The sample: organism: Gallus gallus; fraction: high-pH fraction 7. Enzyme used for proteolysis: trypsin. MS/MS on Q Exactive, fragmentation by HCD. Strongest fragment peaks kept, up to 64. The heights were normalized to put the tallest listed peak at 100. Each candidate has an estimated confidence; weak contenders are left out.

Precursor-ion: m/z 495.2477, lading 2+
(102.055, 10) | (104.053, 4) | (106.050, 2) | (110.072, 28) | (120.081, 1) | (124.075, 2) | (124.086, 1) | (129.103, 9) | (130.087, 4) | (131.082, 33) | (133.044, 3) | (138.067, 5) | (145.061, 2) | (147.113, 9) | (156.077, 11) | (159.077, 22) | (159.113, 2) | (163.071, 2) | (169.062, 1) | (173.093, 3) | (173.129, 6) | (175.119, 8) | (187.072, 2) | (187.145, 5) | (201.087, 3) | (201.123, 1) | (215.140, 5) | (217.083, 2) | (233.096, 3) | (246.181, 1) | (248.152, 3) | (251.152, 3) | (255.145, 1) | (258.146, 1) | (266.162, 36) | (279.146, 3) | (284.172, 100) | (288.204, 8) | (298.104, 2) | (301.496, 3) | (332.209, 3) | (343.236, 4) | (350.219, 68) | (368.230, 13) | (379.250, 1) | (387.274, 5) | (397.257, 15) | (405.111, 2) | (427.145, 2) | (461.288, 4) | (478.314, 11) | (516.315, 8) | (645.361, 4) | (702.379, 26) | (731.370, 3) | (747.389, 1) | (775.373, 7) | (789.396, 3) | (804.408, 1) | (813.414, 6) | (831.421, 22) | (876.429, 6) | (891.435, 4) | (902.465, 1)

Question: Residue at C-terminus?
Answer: Arginine, i.e. R.

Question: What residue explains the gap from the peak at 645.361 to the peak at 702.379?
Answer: That is a gap of 57.018, so it matches glycine (G) (residue mass 57.021).

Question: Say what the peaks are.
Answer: {"y1": 175.12, "y2": 288.20, "y3": 387.27, "y4": 516.32, "y5": 645.36, "y6": 702.38, "y7": 831.42, "y8": 902.47, "b2": 159.08, "y7-18": 813.41, "a2": 131.08, "E immonium": 102.06}

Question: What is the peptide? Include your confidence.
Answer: SAEGEEVLR
Estimated confidence: 99%

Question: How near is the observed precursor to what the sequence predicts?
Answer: The error is -1.7 ppm relative to the theoretical m/z of 495.2485.

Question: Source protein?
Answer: Phenylalanine--tRNA ligase alpha subunit (FARSA, Q5ZJQ2, Gallus gallus), residues 67 to 75 (other genes whose proteins hold it: 5).

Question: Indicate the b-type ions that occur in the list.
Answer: b2.

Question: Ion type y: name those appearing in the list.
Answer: y1, y2, y3, y4, y5, y6, y7 and y8.